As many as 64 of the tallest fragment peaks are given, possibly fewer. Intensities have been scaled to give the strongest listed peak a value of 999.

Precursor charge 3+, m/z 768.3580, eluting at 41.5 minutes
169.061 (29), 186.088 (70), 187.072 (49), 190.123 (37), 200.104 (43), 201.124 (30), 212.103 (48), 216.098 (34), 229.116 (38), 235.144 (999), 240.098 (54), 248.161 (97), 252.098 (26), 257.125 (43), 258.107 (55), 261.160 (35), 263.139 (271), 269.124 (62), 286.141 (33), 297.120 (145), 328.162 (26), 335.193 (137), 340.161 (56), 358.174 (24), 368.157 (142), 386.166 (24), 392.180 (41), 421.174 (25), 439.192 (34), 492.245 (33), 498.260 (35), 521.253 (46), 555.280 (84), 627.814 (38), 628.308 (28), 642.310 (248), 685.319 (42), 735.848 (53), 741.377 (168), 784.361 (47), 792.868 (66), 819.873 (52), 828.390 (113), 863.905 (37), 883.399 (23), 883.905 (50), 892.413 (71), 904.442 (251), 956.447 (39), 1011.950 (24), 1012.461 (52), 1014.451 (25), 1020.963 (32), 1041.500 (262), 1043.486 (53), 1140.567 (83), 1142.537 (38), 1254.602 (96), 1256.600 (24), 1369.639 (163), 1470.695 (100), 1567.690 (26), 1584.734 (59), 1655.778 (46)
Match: YVEGAGAANTN[Deamidated]NVHYVSGYSTK - 90%; or YVEGAGAANTNN[Deamidated]VHYVSGYSTK - 10%
Elemental formula: C100H147N27O36
Error: +0.9 ppm
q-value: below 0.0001
Protein: ABC transporter substrate-binding protein (IGS65_000420, A0AAX1K2I9)
Species: Streptococcus mutans
Observed mass: 2302.052 Da
Residues whose order the peaks leave open: Y1-V2, G4-A5, T21-K22
Peaks accounted for (top candidate): 169.061 is internal EG-H2O, 186.088 is internal AN, 187.072 is internal EG, 200.104 is internal AGA, 201.124 is internal VE-CO, 216.098 is internal NT, 229.116 is internal VE, 235.144 is a2, 240.098 is internal EGA-H2O, 248.161 is y2, 257.125 is internal AAN, 258.107 is internal EGA, 263.139 is b2, 286.141 is internal VEG, 335.193 is y3, 358.174 is internal AANT, 392.180 is b3, 498.260 is y4, 521.253 is y9^2, 555.280 is y5, 627.814 is y11^2, 642.310 is y6, 685.319 is y12^2, 735.848 is y13^2, 741.377 is y7, 784.361 is y14-NH3^2, 792.868 is y14^2, 819.873 is y15-NH3^2, 828.390 is y15^2, 863.905 is y16^2, 883.905 is y17-NH3^2, 892.413 is y17^2, 904.442 is y8, 956.447 is y19^2, 1011.950 is y20-H2O^2, 1012.461 is y20-NH3^2, 1020.963 is y20^2, 1041.500 is y9, 1140.567 is y10, 1254.602 is y11, 1369.639 is y12, 1470.695 is y13, 1567.690 is y14-NH3, 1584.734 is y14, 1655.778 is y15

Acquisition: The sample was taken from Streptococcus mutans serotype C. The sample: material: cytoplasmic membrane; medium: Terleckyj defined medium; genotype: srtA deletion. Protein cleavage by trypsin. MS instrument: Q Exactive HF.